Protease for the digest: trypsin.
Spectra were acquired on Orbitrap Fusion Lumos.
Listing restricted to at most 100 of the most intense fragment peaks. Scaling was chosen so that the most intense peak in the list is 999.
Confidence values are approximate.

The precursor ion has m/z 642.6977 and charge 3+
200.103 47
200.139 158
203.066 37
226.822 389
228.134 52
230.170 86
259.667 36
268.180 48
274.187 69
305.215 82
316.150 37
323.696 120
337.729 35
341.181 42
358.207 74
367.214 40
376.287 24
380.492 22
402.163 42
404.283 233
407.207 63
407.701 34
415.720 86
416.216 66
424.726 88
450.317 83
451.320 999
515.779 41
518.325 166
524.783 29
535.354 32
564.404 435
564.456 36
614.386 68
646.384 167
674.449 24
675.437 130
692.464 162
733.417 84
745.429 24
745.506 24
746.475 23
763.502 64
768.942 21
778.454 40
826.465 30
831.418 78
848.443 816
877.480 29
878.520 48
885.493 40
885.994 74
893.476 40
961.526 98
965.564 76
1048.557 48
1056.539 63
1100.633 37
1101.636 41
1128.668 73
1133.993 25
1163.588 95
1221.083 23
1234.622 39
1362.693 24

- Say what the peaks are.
    451.320 y(1)
  564.404 y(2)
  692.464 y(3)
  763.502 y(4)
  878.520 y(5)
  965.564 y(6)
  404.283 b(1)
  518.325 b(2)
  646.384 b(3)
  733.417 b(4)
  848.443 b(5)
  961.526 b(6)
  1048.557 b(7)
  1163.588 b(8)
  1234.622 b(9)
  1362.693 b(10)
  674.449 y(3)-H2O
  675.437 y(3)-NH3
  746.475 y(4)-NH3
  831.418 b(5)-NH3
  376.287 a(1)
  200.103 internal-AQ
  203.066 internal-SD
  316.150 internal-SDI
  402.163 internal-SDAQ
  305.215 tag ion

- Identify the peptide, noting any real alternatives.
  1) [TMTpro]-VNQSDISDAQIK[TMTpro] - 0.99

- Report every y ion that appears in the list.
  y1, y2, y3, y4, y5 and y6.

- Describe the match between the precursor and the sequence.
  Calculated m/z 642.6978 implies an error of -0.1 ppm.

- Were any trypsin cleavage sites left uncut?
  None were missed.